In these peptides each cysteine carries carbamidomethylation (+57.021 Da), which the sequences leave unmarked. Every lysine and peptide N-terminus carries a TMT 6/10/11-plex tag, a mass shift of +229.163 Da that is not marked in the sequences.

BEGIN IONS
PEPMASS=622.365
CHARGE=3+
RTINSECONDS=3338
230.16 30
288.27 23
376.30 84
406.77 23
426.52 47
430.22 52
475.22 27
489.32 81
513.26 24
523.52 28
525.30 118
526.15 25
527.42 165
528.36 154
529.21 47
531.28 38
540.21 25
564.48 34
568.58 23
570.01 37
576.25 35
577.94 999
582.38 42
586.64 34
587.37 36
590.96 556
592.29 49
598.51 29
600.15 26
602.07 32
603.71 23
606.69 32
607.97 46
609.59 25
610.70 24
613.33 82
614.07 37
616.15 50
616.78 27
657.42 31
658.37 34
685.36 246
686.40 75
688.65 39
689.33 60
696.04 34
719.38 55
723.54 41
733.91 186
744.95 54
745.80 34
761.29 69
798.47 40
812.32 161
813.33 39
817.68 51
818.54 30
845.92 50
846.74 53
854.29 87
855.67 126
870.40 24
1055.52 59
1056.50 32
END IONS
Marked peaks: y5 (489.32) | y8 +PPE (812.32) | y8^2 (406.77) | y11^2 +IVR (590.96) | b4 (685.36) | b5 +I (798.47) | b7^2 +VR (527.42) | b14^2 (845.92) | y10-H2O^2 (525.30) | b4 isotope (686.40) | y8 isotope (813.33)
Rank 1: NILDIVRPPESGLGR
Reliability: secure
Modified residues: only the fixed ones
Elemental formula: C79[13C]4H142N23[15N]O24
Calculated mass: 1864.0733 Da
Intensity explained: 31%
Bonds covered: 5 of 14
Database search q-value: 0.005
Protein: Epidermal growth factor receptor kinase substrate 8 (EPS8, Q12929)
Species: Homo sapiens
Termini: one end was not made by the enzyme
Residues whose order the peaks leave open: N1-D4, V6-R7, P8-E10, S11-G14

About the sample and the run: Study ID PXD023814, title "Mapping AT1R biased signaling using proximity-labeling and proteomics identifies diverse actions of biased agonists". The sample is from Homo sapiens. Sample conditions: material: cells (streptavidin-enriched proximity-labeled proteins); genotype: doxycycline-inducible AT1R-APEX overexpression; extract: biotin-streptavidin enrichment; method: TMT multiplexed labeling, Orbitrap. The proteins underwent trypsin digestion. Precursor fragmentation: CID. The fragment scans are low resolution (about ±0.5 m/z).